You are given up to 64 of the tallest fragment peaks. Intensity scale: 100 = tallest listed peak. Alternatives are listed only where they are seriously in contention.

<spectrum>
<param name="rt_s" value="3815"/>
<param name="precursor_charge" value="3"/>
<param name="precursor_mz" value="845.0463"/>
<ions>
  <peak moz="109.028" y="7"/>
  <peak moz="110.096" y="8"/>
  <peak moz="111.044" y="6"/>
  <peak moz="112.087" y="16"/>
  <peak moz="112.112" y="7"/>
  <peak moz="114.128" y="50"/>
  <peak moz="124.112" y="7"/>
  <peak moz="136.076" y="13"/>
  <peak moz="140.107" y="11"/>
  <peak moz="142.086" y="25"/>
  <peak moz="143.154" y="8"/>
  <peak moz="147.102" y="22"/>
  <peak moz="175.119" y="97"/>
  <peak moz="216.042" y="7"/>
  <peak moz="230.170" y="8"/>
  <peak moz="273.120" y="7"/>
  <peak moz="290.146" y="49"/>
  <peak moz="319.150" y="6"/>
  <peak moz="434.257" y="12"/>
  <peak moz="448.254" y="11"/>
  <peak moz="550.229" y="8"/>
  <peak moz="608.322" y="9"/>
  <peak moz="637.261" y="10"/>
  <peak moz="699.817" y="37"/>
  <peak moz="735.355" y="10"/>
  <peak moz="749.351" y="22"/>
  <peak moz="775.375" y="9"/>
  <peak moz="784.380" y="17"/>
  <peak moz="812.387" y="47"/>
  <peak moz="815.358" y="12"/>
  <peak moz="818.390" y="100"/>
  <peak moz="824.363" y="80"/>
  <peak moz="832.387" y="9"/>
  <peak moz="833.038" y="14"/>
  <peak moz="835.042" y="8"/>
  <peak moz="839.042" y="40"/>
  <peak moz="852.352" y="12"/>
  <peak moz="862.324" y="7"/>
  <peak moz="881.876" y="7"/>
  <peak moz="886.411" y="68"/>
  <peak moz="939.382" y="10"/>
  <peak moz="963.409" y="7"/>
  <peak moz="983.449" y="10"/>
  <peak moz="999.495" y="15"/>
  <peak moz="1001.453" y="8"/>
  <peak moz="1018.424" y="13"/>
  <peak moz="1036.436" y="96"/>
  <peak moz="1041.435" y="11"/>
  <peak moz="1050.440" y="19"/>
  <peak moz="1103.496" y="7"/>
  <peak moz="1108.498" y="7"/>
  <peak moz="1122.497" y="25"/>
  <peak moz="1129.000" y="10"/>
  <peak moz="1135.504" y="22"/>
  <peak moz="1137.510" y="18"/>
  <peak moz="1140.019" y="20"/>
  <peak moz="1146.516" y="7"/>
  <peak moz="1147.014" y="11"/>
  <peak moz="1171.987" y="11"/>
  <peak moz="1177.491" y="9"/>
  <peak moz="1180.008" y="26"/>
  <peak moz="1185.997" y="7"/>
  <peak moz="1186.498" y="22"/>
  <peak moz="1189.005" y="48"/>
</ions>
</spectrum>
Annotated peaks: Imm-R-17 112.09; Imm-Y 136.08; y1 175.12; Imm-Y(ph) 216.04; y2-17 273.12; y2 290.15; b1 434.26; y4 550.23; b3 608.32; y5 637.26; b8(2+) 699.82; b9(2+) 749.35; precursor-98(3+) 812.39; y13-18(2+) 815.36; y13(2+) 824.36; b11-18(2+) 832.39; precursor-18(3+) 839.04; y7 852.35; y14(2+) 881.88; b5 886.41; y8 939.38; y15(2+) 963.41; b14-18(2+) 983.45; b6 999.50; y9-18 1018.42; y9 1036.44; y17-18(2+) 1041.44; y17(2+) 1050.44; b16(2+) 1122.50; y10 1135.50; b17(2+) 1180.01
Best match: [TMTpro]-ESSYDIY[Phospho]RVPSSQSMEDR
ID confidence: near certain
Modified residues: a TMTpro tag on the N-terminus and phosphorylation on Y7
Molecular formula: C97[13C]7H163N26[15N]2O41PS
Precursor error: +0.2 ppm
Taxon: Homo sapiens
Precursor neutral mass: 2532.117 Da
Order not fixed by the main ion series: Y7-R8, S12-Q13, M15-E16

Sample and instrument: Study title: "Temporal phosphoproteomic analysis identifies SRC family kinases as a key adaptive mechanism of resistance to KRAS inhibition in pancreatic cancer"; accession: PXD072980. The sample was obtained from Homo sapiens. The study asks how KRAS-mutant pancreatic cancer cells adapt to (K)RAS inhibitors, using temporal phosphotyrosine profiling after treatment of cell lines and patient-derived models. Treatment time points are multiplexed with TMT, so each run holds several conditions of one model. Experimental condition: strain: Panc 04.03; material: pancreatic cancer cells. The protein sample was treated with trypsin for digestion. Acquired on Orbitrap Exploris 480 with HCD.